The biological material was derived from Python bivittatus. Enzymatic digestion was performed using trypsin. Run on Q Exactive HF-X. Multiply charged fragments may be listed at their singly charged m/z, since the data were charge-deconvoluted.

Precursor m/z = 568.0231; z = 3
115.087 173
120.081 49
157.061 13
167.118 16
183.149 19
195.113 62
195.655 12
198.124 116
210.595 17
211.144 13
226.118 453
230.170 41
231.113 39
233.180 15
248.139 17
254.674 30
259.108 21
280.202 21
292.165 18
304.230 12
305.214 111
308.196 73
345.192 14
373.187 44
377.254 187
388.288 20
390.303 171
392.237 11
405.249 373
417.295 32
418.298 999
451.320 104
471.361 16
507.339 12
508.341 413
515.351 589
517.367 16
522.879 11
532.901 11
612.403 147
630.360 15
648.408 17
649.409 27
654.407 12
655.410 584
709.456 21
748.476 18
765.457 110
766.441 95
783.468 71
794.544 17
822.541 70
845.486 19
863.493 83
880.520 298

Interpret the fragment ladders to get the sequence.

Precursor m/z 568.0231, charge 3+, neutral mass 1701.047 Da.

Reading the y ions from the C-terminus, with water plus a proton (19.018) as the start:
y1 451.320: +432.302 = K(+304.21)
y2 508.341: +57.021 = G
y3 655.410: +147.069 = F
y4 783.468: +128.058 = Q
y5 880.520: +97.052 = P
What is left from the last y ion to MH+: 821.53 = an unresolved gap

b ladder from the N-terminus, baseline proton = 1.007:
b1 418.298: +417.291 = L/I with the terminal +304.21
b2 515.351: +97.053 = P
b3 612.403: +97.052 = P
b4 709.456: +97.053 = P
b5 822.541: +113.085 = L/I

The peptide that matches is (+304.21)-IPPPLPQFGK(+304.21), with a calculated mass of 1701.047 Da. Telling L from I takes more than these masses.

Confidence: 99%
Marked peaks:
451.320	y(1)
508.341	y(2)
254.674	y(2)++
655.410	y(3)
783.468	y(4)
392.237	y(4)++
880.520	y(5)
418.298	b(1)
515.351	b(2)
612.403	b(3)
709.456	b(4)
822.541	b(5)
765.457	y(4)-H2O
766.441	y(4)-NH3
863.493	y(5)-NH3
390.303	a(1)
794.544	a(5)
167.118	internal PP-CO
183.149	internal PL-CO
195.113	internal PP
198.124	internal PQ-CO
211.144	internal PL
226.118	internal PQ
292.165	internal PPP
308.196	internal PPL
373.187	internal PQF
405.249	internal PPPL
630.360	internal PPPLPQ
120.081	immonium F
305.214	cleaved tag